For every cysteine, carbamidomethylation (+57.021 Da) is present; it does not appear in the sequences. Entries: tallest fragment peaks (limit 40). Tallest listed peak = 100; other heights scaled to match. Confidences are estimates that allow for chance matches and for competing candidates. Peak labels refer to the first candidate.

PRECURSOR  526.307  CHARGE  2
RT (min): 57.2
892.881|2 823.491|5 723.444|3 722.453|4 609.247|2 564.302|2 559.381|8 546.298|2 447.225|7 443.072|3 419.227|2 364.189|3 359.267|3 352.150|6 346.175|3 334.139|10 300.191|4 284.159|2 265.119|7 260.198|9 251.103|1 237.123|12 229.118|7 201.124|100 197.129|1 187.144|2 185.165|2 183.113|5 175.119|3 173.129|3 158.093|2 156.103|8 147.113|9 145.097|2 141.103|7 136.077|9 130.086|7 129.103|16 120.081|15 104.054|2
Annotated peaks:
- y1-18, 129.103
- y1-17, 130.086
- imm. Y, 136.077
- y1, 147.113
- a2, 201.124
- b2, 229.118
- int(TY-28), 237.123
- int(YS), 251.103
- y2, 260.198
- int(TY), 265.119
- int(SLV), 300.191
- int(TYS-18), 334.139
- int(YSL-18), 346.175
- int(TYS), 352.150
- y3, 359.267
- int(YSL), 364.189
- y5, 559.381
- y6, 722.453
- y7, 823.491
Best match: DITYSLVLK [secure, 99%]
Modifications: none
Molecular formula: C49H82N10O15
Monoisotopic mass: 1050.5961 Da
Intensity explained: 74%
Bond coverage: 6 of 8
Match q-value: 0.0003
Protein: Beta-galactosidase (lacZ, A0A0B7GXG2)
Residues: 198-206
Order not shown by the fragments: D1-I2, S5-L6

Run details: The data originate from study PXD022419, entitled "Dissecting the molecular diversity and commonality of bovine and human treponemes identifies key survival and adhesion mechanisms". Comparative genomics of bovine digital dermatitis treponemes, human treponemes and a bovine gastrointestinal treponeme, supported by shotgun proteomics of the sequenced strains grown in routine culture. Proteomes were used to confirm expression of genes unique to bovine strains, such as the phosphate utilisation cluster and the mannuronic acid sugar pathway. Conditions of this sample: material: cell pellet. The enzyme used for digestion was trypsin. Analysis was carried out on Q Exactive.